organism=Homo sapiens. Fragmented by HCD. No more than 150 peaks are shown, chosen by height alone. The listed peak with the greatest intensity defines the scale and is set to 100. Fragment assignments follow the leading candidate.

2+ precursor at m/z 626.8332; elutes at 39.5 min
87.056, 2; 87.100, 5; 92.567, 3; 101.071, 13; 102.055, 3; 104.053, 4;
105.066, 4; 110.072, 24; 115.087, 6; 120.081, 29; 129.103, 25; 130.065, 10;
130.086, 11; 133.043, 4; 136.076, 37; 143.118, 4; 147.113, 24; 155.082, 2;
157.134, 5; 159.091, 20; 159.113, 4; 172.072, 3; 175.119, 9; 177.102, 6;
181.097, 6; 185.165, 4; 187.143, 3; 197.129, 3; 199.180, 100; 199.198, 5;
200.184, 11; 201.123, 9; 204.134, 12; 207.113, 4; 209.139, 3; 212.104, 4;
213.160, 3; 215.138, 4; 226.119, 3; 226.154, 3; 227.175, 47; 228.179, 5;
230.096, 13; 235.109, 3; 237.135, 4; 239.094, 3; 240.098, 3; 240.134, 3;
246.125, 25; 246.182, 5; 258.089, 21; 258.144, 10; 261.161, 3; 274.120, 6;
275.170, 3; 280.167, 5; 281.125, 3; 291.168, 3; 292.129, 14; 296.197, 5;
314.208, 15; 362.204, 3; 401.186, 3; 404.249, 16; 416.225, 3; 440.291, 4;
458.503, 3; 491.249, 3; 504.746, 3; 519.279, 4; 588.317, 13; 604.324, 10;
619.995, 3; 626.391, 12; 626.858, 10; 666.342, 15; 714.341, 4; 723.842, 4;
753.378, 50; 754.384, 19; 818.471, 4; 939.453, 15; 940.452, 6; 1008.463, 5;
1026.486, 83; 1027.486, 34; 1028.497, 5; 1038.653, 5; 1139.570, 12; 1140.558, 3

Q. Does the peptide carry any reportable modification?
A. No, nothing to report.

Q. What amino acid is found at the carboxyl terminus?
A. Lysine, written K.

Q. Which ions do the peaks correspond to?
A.
120.081: immonium F
129.103: y1-H2O
130.086: y1-NH3
147.113: y1
159.091: immonium W
199.180: a2
200.184: a2 13C
201.123: internal LS
207.113: internal SF-CO
227.175: b2
228.179: b2 13C
235.109: internal SF
240.134: internal GTV-H2O
246.125: internal SW-CO
246.182: y2
258.144: internal GTV
274.120: internal SW
296.197: b3-H2O
314.208: b3
404.249: y4
504.746: y9-H2O²⁺
519.279: y5
666.342: y6
753.378: y7
754.384: y7 13C
939.453: y8
940.452: y8 13C
1008.463: y9-H2O
1026.486: y9
1027.486: y9 13C
1028.497: y9 13C2
1139.570: y10

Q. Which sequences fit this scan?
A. LLSWSFDGTVK (firm)